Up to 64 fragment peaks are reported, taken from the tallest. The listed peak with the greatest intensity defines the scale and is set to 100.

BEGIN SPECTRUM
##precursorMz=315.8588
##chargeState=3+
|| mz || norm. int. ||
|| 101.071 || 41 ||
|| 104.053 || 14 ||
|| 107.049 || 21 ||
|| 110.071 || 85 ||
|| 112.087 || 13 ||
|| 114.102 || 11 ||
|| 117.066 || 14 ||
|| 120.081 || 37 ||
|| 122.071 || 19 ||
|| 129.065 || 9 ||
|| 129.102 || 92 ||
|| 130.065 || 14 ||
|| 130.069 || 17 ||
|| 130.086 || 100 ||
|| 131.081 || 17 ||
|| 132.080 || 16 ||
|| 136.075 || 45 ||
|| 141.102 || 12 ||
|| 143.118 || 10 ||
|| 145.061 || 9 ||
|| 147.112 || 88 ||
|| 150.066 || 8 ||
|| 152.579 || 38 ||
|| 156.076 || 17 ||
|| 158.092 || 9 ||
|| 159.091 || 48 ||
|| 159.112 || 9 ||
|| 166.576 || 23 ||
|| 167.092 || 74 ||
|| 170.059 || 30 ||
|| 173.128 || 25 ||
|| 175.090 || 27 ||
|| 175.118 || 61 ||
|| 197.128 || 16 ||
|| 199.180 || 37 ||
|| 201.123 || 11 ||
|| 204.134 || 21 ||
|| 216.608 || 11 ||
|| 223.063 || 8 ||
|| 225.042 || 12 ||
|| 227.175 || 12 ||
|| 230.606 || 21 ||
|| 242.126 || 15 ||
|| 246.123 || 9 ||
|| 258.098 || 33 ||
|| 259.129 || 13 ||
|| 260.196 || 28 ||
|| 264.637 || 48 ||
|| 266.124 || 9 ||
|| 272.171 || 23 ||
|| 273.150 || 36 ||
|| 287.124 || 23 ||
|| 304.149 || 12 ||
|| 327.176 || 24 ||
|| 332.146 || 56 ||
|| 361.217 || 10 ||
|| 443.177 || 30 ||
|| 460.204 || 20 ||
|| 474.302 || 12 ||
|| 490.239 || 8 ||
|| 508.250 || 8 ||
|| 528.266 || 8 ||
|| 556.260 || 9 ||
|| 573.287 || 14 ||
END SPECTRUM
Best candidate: HH[Carbamidomethyl]QIIIK, 0.10; else [Carbamidomethyl]-HHQIIIK, 0.10; else H[Carbamidomethyl]HQIIIK, 0.10; else something else, 0.70
Positional isomers that this scan does not fully resolve.
Neutral mass: 944.555 Da
Matched peaks for the leading candidate:
147.112 y1
260.196 y2
332.146 b2
166.576 b2++
460.204 b3
230.606 b3++
573.287 b4
129.102 y1-H2O
130.086 y1-NH3
443.177 b3-NH3
556.260 b4-NH3
304.149 a2
101.071 imm Q
110.071 imm H

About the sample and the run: Sample: Rattus norvegicus. Experimental condition: method: nanoLC-MS/MS, data-dependent acquisition, label-free. Proteins were proteolysed with trypsin.